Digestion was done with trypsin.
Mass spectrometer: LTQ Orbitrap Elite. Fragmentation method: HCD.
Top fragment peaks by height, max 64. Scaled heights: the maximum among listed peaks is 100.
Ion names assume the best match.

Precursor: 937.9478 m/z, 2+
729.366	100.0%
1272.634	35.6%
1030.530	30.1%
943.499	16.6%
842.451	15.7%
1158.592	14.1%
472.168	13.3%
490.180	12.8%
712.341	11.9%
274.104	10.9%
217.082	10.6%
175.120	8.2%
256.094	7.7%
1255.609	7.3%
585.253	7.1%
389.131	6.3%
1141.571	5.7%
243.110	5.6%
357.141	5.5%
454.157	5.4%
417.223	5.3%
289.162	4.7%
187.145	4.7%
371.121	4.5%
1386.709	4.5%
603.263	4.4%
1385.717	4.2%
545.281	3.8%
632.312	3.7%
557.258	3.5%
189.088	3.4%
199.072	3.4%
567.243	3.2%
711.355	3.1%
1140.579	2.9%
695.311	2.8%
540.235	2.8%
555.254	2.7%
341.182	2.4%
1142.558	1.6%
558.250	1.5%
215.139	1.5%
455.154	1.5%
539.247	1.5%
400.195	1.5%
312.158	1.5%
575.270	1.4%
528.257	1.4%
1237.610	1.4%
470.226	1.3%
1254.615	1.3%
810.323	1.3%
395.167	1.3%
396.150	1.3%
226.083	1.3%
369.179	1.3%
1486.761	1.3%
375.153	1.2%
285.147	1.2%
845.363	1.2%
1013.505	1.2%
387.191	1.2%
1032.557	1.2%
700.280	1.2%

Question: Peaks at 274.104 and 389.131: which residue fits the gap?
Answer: The two peaks differ by 115.027; this matches aspartate (D), residue mass 115.027.

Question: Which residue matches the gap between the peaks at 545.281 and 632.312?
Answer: The interval measures 87.031 and matches serine (S), residue mass 87.032.

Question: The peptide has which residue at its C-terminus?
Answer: Arginine (R).

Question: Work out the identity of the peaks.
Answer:
175.120: y1
187.145: int TI-CO
189.088: a2
199.072: b2-H2O
215.139: int TI
217.082: b2
243.110: int NQ
256.094: b3-H2O
274.104: b3
289.162: y2
371.121: b4-H2O
375.153: int TGDT
387.191: int GDTI
389.131: b4
400.195: y3-NH3
417.223: y3
472.168: b5-H2O
490.180: b5
528.257: y4-NH3
545.281: y4
555.254: int PSQQN
575.270: a6
585.253: b6-H2O
603.263: b6
632.312: y5
700.280: b7-NH3
711.355: y6-H2O
712.341: y6-NH3
729.366: y6
842.451: y7
845.363: b8
943.499: y8
1013.505: y9-NH3
1030.530: y9
1140.579: y10-H2O
1141.571: y10-NH3
1158.592: y10
1254.615: y11-H2O
1255.609: y11-NH3
1272.634: y11
1385.717: y12
1386.709: y12 13C
1486.761: y13

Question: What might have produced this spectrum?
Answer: DTGDTINQSTLPSQQNR (0.99)

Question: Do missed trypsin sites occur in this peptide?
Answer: None present.

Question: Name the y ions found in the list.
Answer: y1, y2, y3, y4, y5, y6, y7, y8, y9, y10, y11, y12 and y13.

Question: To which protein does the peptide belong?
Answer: Transcriptional coactivator YAP1 (YAP1, P46937), residues 424 to 440.